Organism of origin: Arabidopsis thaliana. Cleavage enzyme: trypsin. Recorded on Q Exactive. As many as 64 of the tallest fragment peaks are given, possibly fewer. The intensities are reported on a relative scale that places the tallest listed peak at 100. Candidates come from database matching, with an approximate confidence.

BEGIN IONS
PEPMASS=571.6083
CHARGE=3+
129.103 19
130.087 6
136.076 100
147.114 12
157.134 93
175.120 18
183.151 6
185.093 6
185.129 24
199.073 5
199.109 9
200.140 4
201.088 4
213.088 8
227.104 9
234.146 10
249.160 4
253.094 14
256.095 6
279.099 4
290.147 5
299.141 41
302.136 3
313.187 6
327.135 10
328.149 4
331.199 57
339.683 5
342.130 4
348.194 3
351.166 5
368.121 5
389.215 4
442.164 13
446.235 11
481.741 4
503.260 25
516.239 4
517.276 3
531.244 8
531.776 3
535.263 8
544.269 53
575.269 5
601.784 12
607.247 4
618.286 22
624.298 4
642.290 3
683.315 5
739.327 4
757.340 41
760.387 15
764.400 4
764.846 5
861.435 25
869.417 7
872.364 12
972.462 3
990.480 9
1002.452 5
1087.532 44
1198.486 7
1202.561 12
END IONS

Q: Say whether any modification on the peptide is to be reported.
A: No, none.

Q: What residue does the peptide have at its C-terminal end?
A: K = lysine.

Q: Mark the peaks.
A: 129.103 y1-18, 130.087 y1-17, 136.076 imm(Y), 147.114 y1, 157.134 a2, 185.093 internal PS, 185.129 b2, 199.109 internal PE-28, 213.088 internal DP, 227.104 internal PE, 234.146 y2, 279.099 internal YD, 299.141 internal YY-28, 313.187 y3-18, 327.135 internal YY, 328.149 internal PET, 331.199 y3, 342.130 internal DPE, 348.194 b3, 442.164 internal YYD, 535.263 y10-18(2+), 544.269 y10(2+), 575.269 y5, 601.784 y11(2+), 683.315 y12(2+), 760.387 y7, 764.846 y13(2+), 861.435 y8, 972.462 y9-18, 990.480 y9, 1087.532 y10, 1202.561 y11

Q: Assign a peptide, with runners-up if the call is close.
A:
1. AIYYDPETGKEDPSK - 0.99